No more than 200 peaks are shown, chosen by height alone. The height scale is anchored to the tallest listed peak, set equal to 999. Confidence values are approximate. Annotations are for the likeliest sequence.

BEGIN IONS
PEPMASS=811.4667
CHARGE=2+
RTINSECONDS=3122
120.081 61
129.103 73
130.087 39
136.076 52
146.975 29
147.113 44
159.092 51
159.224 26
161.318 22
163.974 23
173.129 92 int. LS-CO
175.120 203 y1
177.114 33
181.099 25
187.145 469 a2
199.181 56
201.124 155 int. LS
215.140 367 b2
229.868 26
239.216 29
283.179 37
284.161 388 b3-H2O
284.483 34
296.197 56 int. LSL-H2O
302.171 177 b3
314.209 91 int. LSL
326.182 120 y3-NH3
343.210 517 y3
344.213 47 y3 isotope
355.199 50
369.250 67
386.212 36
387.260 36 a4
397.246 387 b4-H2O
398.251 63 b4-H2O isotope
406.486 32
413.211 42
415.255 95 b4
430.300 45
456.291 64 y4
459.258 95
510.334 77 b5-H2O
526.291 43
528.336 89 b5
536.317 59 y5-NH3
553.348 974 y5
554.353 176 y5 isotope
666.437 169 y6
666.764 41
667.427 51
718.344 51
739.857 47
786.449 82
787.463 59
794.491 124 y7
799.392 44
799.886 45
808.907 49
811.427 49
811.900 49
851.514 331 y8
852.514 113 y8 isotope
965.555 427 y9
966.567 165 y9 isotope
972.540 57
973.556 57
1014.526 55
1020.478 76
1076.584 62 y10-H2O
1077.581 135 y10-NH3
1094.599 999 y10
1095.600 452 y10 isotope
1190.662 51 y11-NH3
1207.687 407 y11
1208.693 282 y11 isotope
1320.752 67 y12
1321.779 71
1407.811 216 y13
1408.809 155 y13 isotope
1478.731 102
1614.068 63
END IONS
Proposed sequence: TLSLIENGQIPIPAR
Probability correct: 99%
Formula: C72H124N20O22
Theoretical neutral mass: 1620.9199 Da
Source protein: Fungal N-terminal domain-containing protein (FUG_LOCUS323901, A0A4U9EF04)
Residues: 71-85
Measured neutral mass: 1620.919 Da
Order taken from the database: T1-L2, P13-A14

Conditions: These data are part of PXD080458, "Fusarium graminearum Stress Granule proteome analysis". The sample was sourced from Fusarium graminearum. The study characterises heat shock-induced stress granule-like structures in the wheat pathogen Fusarium graminearum, using purification followed by RNA-seq and proteomics. Proteins in the stress granule-enriched fraction were compared with whole-cell lysate under heat shock to find putative stress granule components, such as the mRNA export factor FgYra1. Proteins were cut into peptides with trypsin. The measurements were made on Q Exactive.